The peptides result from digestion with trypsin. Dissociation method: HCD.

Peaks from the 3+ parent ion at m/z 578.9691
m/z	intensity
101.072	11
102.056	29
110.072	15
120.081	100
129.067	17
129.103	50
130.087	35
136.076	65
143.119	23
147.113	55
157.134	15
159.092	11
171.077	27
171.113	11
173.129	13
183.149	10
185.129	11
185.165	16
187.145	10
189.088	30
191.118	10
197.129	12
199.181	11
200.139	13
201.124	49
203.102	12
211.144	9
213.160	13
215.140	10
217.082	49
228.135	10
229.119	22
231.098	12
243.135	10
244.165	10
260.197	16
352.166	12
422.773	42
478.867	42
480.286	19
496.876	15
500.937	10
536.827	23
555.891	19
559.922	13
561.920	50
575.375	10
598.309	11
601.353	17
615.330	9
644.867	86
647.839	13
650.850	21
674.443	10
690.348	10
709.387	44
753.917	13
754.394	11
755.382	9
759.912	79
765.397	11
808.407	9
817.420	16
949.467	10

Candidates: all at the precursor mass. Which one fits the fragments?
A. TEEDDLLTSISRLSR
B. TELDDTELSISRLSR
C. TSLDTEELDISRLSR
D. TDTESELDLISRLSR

Candidate D.

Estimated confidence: confident
Fragment ions:
- immonium E, 102.056
- a2, 189.088
- b2, 217.082
- y7 2+, 422.773
- y8 2+, 480.286
- y9 2+, 536.827
- y10 2+, 601.353
- y11 2+, 644.867
- y12 2+, 709.387
- y13 2+, 759.912
- y14 2+, 817.420